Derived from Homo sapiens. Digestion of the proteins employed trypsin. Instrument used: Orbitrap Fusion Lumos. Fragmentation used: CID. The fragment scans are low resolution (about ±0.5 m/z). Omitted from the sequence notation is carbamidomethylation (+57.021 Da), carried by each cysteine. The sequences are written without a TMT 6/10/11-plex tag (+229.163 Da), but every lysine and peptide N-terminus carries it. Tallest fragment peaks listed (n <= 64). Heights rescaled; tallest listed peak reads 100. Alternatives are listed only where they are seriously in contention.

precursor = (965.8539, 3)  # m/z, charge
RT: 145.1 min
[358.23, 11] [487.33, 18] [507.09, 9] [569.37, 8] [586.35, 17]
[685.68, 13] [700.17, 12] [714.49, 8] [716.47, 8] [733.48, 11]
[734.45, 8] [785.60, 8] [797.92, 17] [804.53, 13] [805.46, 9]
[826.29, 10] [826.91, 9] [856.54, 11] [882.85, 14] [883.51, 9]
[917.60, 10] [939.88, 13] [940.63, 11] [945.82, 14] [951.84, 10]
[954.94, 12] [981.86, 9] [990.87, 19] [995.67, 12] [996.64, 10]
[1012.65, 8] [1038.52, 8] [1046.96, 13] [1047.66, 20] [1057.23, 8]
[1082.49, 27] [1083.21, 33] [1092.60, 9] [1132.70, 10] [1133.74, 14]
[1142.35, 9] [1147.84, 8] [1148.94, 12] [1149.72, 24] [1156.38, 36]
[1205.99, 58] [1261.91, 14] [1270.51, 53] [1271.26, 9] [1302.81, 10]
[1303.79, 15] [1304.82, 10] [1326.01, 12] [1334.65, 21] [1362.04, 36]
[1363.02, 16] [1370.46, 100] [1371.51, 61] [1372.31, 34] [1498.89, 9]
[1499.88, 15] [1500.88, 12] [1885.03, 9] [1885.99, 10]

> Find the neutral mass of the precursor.
2894.540 Da, i.e. (m/z − 1.00728) × 3.

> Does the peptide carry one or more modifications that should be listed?
No modifications to list.

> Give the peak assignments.
586.35 y5 | 733.48 y6 +F | 804.53 y7 +A | 917.60 y8 +L | 1132.70 y10 +NT | 1302.81 y12 +GL | 1498.89 y14 +PV | 1148.94 y21^2 | 358.23 b1 +Q | 487.33 b2 +E | 714.49 b4 +IN | 785.60 b5 +A | 856.54 b6 +A | 1012.65 b7 +R | 507.09 b7^2 | 826.29 b13^2 | 882.85 b14^2 +L | 939.88 b15^2 +N | 569.37 y5-NH3 | 716.47 y6-NH3 | 995.67 b7-NH3 | 1092.60 b8-NH3 | 1038.52 b17-NH3^2 | 797.92 b12^2 or y22-H2O^3 | 1046.96 b17^2 or y19-H2O^2 | 1082.49 b18^2 or y20-H2O^2

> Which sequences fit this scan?
QEINAARPQCPVGLNTLAFPSINR (prob. 99%)

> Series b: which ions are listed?
b1, b2, b4, b5, b6, b7, b13, b14 and b15.